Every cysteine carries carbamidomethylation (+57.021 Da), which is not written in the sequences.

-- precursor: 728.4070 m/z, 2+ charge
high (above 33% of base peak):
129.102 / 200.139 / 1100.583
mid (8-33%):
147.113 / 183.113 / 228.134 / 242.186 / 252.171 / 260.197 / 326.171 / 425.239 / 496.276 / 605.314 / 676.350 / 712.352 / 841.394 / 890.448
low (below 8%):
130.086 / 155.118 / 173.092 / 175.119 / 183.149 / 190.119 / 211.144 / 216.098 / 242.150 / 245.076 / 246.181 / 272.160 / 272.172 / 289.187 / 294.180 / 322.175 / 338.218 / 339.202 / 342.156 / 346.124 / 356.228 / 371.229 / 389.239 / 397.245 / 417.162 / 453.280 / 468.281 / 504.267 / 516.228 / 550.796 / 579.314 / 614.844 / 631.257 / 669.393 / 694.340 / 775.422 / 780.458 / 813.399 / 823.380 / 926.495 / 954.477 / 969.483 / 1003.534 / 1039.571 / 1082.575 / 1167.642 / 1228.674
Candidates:
- NLKPIDVATDEIK 99%
Modifications: none; Molecular formula: C64H110N16O22; Bonds covered: 11 of 12
Ions assigned: 129.102 = y1-18, 130.086 = y1-17, 147.113 = y1, 173.092 = internal AT, 183.149 = internal PI-28, 200.139 = a2, 211.144 = internal PI, 228.134 = b2, 242.186 = y2-18, 245.076 = internal DE, 260.197 = y2, 272.160 = internal VAT, 326.171 = internal PID, 338.218 = b3-18, 339.202 = b3-17, 346.124 = internal TDE, 356.228 = b3, 371.229 = y3-18, 389.239 = y3, 417.162 = internal ATDE, 425.239 = internal PIDV, 453.280 = b4, 496.276 = internal PIDVA, 504.267 = y4, 550.796 = y10^2+, 605.314 = y5, 614.844 = y11^2+, 676.350 = y6, 775.422 = y7, 780.458 = b7, 890.448 = y8, 1003.534 = y9, 1082.575 = y10-18, 1100.583 = y10, 1228.674 = y11

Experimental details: The sample was obtained from Homo sapiens. Recorded for this sample: clinical group: histologically normal; time: adult; material: monocytes; extract: basic reversed-phase peptide fractionation; method: basic reversed-phase fractionation, LTQ Orbitrap Elite; fraction: 17. Fragmentation technique: HCD.